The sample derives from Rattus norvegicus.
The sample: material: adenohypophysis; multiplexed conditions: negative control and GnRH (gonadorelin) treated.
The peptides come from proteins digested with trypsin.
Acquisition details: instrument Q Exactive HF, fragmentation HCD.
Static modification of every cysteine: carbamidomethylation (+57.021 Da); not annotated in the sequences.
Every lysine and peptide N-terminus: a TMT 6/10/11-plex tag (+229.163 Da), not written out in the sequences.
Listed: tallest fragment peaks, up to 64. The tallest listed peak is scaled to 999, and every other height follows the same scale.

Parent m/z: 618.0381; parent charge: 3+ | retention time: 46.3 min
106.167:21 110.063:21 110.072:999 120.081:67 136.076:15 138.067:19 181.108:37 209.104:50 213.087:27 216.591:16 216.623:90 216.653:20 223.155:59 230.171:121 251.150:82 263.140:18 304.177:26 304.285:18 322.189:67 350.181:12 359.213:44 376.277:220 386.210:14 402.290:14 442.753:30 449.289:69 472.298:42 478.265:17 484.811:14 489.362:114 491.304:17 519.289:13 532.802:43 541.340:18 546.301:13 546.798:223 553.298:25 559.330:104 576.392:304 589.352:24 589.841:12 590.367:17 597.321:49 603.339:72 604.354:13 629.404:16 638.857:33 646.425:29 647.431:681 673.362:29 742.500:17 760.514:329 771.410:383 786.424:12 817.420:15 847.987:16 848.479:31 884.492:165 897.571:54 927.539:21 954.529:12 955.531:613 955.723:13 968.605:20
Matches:
#1 ELSPDIAHLASLK (very strong)
PTMs: only the fixed ones | Chemical formula: C78[13C]8H144N18[15N]2O24 | Calculated monoisotopic mass: 1851.0871 Da | Cleavages seen: 11 of 12 | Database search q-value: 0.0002 | From protein: Leucine rich repeat containing 47 (Lrrc47, F1LT49) | Protein positions: 215-227 | Order taken from the database: P4-D5
Annotated peaks: 376.277: y1, 489.362: y2, 576.392: y3, 647.431: y4, 760.514: y5, 897.571: y6, 449.289: y6^2+, 968.605: y7, 484.811: y7^2+, 359.213: b1, 472.298: b2, 559.330: b3, 771.410: b5, 884.492: b6, 955.531: b7, 546.798: b8^2+, 603.339: b9^2+, 638.857: b10^2+, 742.500: y5-H2O, 927.539: a7, 181.108: internal-AH-CO, 209.104: internal-AH, 213.087: internal-PD, 223.155: internal-HL-CO, 251.150: internal-HL, 322.189: internal-IAH, 110.072: imm(H), 230.171: intact tag